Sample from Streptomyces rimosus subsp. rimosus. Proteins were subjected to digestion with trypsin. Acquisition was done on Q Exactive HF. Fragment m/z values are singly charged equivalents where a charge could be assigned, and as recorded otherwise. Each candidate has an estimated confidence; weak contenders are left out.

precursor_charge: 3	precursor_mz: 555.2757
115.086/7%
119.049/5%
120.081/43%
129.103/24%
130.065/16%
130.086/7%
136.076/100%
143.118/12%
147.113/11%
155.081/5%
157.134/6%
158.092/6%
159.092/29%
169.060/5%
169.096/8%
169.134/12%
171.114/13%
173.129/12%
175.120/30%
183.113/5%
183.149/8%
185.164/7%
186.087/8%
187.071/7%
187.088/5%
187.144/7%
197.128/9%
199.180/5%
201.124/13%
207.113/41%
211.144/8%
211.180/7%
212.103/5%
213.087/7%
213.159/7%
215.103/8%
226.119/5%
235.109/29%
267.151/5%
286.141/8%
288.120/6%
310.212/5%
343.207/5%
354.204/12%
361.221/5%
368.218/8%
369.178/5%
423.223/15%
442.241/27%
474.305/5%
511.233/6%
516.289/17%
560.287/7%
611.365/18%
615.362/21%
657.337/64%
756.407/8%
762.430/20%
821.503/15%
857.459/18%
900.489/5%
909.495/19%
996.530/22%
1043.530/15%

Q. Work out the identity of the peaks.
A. {"y1": 147.113, "y3": 423.223, "y4": 560.287, "y5": 657.337, "y6": 756.407, "y7": 857.459, "y8": 1043.530, "b2": 235.109, "y1-H2O": 129.103, "y1-NH3": 130.086, "a2": 207.113, "internal AV-CO": 143.118, "internal VP-CO": 169.134, "internal AV": 171.114, "internal TV-CO": 173.129, "internal TV-H2O": 183.113, "internal DA": 187.071, "internal VP": 197.128, "internal TV": 201.124, "internal VD": 215.103, "internal AVD": 286.141, "internal DAT": 288.120, "internal PHFE": 511.233, "imm. F": 120.081, "imm. Y": 136.076, "imm. W": 159.092}

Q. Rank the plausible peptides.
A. YAVDATWTVPHFEK
Confidence: near certain

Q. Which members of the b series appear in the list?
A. b2.

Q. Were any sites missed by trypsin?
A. It has none.